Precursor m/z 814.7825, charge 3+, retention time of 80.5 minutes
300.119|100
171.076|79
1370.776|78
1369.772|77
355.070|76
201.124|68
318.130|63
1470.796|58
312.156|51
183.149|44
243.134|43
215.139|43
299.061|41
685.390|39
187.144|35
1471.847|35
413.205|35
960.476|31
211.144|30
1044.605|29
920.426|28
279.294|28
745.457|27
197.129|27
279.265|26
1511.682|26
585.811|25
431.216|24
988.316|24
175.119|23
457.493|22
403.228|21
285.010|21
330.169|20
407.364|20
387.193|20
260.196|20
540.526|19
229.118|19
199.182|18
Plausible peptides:
  STEILESLVTPLDLADRESLLK, probability 0.90
Mods: none | Calculated mass: 2441.3265 Da | Error: -0.3 ppm | Intensity explained: 45% | Protein match: T-complex protein 1 subunit delta (RRG08_002631, A0AAE0Y5A4) | Precursor neutral mass: 2441.326 Da | Stretches of unproven order: S1-E3, L5-T10, P11-D13, L14-D16, R17-S19, L21-K22
Matched peaks: 171.076 b2-H2O | 187.144 y3(2+) | 260.196 y2 | 300.119 b3-H2O | 312.156 int. LES-H2O | 318.130 b3 | 330.169 int. LES | 413.205 b4-H2O | 431.216 b4 | 685.390 y12(2+) | 745.457 y6 | 1044.605 y9 | 1369.772 y12 | 1370.776 y12 M+1

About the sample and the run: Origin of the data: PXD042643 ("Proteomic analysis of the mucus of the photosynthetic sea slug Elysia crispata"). Taxon: Elysia crispata. Conditions of this sample: material: mucus; time: adult. Protease for the digest: trypsin. The instrument in this experiment was Q Exactive; ions were fragmented by HCD.